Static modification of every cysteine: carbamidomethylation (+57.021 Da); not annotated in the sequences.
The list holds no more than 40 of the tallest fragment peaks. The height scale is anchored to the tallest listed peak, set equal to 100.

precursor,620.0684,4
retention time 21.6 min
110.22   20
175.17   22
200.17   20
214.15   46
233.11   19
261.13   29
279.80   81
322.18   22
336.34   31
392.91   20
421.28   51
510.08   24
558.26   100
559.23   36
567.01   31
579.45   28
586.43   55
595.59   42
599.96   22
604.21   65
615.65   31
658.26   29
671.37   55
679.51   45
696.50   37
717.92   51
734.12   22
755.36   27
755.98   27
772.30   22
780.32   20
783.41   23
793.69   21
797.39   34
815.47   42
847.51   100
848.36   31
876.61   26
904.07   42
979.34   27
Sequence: VNIDHM[+15.9949]HRPFTEAEILHVFR
Reliability: 0.99
Alternative assignments: -
Modified residues: oxidation on M6
Elemental formula: C111H169N33O30S
Backbone bonds with an ion: 12 of 19
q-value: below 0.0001
Protein: Integrator complex subunit 2 (IntS2, Q9VX31)
Location: 561-580
Protein's organism: Drosophila melanogaster
Residues whose order the peaks leave open: H7-E14
Ion assignments: 110.22: imm(H); 175.17: y(1); 214.15: b(2); 279.80: y(4)++; 322.18: y(2); 336.34: y(5)++; 392.91: y(6)++; 421.28: y(3); 558.26: y(4); 559.23: y(4) M+1; 579.45: b(5); 615.65: precursor-H2O++++; 671.37: y(5); 679.51: y(16)+++; 717.92: y(17)+++; 793.69: y(19)+++; 847.51: b(14)++; 876.61: y(14)++; 904.07: b(15)++

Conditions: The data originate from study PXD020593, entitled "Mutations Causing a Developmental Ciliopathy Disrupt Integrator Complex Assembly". Species in the dataset: Drosophila melanogaster and Homo sapiens. Experimental condition: strain: S2. Peptides were generated by digestion with trypsin. The mass spectrometer used for acquisition was Orbitrap Fusion. Fragment tolerance: 0.5 m/z.